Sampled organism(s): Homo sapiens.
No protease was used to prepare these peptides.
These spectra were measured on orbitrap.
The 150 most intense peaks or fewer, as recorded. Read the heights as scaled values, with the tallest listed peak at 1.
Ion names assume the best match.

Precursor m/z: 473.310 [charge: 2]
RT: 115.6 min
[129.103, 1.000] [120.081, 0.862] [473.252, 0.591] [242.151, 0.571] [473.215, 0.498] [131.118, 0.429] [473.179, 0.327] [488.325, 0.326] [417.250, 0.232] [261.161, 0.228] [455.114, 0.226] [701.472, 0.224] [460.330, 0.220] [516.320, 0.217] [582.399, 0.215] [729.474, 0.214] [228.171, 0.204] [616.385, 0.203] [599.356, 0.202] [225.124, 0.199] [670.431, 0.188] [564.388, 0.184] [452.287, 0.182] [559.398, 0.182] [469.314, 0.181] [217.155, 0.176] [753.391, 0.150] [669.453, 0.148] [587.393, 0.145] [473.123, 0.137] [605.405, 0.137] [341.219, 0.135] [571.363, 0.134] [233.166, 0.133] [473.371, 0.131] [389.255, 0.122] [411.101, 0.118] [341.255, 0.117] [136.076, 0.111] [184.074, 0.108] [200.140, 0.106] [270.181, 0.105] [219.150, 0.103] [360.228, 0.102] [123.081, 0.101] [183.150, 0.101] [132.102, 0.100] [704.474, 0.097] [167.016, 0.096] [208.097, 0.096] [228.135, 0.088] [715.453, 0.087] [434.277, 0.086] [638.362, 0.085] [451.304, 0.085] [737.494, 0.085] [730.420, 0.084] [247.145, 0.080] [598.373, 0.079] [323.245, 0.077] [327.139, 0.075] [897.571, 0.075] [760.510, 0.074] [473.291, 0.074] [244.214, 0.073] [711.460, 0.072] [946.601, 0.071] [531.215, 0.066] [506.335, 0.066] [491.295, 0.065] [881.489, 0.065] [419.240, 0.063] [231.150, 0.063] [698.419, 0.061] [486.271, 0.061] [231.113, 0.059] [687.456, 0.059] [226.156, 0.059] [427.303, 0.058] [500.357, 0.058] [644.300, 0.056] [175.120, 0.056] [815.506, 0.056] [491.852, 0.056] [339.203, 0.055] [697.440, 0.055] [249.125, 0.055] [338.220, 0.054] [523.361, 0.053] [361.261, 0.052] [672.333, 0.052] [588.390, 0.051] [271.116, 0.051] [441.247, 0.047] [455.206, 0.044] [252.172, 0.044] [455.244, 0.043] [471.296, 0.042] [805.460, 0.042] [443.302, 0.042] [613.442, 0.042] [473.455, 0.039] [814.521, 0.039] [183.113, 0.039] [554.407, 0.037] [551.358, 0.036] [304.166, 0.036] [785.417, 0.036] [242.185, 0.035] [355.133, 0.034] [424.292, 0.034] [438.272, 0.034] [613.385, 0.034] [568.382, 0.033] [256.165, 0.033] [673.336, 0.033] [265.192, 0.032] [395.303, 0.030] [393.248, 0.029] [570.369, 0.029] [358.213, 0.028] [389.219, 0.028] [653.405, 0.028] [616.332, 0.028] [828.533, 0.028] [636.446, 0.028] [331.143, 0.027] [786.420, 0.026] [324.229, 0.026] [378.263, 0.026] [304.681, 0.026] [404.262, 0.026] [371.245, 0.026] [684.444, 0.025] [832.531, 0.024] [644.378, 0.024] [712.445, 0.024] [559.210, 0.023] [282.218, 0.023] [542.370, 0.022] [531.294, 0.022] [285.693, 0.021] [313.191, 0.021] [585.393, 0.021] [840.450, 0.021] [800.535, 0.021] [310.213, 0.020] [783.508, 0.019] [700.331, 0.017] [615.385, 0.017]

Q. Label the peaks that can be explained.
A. y2 217.16, y5 605.41, y6 704.47, y7 832.53, b2 242.15, b3 341.22, b4 469.31, b5 582.40, b6 729.47, b7 828.53, y7-NH3 815.51, b2-NH3 225.12, b4-H2O 451.30, b4-NH3 452.29, b4-H2O^2+ 226.16, b5-H2O 564.39, b6-H2O 711.46, b6-NH3 712.45, a5 554.41, a6 701.47, int. VKL 341.26, int. LFV 360.23, int. KLF 389.26, int. VKLF 488.33, imm(F) 120.08

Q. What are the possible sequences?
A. IQVKLFVV, high

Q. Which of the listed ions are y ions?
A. y2, y5, y6 and y7.

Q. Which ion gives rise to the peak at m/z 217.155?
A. What appears at m/z 217.155 is y2, namely the last 2 residues (VV), charge 1+.

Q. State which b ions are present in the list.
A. b2, b3, b4, b5, b6 and b7.